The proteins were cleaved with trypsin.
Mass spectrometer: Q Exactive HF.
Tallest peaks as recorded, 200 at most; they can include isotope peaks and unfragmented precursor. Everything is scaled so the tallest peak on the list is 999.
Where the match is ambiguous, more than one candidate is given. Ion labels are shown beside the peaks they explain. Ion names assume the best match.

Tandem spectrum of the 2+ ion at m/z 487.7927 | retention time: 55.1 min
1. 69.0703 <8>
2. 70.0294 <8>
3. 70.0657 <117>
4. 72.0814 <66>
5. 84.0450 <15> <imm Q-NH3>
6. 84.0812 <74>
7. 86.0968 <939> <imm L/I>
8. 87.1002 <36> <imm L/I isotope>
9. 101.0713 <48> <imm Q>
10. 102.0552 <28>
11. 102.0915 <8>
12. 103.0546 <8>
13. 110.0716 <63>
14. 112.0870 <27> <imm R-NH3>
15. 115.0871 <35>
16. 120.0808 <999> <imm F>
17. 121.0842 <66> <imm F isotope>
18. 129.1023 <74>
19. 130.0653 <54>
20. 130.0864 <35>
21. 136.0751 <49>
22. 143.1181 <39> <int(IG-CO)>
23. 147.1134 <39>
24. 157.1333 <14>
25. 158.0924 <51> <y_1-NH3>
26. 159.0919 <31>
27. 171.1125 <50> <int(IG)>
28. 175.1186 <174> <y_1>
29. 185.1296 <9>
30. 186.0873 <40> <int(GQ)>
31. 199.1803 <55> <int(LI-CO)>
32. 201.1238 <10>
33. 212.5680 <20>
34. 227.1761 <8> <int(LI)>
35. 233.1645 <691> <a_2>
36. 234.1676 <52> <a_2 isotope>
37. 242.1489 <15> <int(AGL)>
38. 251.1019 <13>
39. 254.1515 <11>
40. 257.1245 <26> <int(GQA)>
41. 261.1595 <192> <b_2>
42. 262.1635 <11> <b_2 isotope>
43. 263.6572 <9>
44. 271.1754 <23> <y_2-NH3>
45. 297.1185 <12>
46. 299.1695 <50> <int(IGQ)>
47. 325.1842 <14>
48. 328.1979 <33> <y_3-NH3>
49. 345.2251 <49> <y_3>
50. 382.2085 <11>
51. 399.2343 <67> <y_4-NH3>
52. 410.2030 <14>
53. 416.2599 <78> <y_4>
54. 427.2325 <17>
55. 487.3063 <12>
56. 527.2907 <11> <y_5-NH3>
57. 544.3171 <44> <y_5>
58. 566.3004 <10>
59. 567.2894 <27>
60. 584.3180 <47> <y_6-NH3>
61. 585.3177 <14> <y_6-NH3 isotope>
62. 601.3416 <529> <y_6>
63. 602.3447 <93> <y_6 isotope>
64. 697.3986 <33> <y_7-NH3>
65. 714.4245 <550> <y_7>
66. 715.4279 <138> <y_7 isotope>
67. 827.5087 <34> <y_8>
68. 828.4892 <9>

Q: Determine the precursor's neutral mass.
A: The calculation (m/z − 1.00728) × 2 returns 973.571 Da.

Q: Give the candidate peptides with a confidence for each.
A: FLIGQAGLR - confident, 99%

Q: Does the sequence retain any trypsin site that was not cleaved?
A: The peptide contains none.

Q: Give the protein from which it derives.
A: histidine kinase (SAMN04488557_4016, A0A1I7NWK1, Hyphomicrobium facile), residues 200 to 208 (other genes whose proteins hold it: 1).

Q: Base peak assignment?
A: The peak at m/z 120.0808 is imm F: the immonium ion of phenylalanine.

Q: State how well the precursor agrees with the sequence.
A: The calculated m/z is 487.7927, so the error is -0.1 ppm.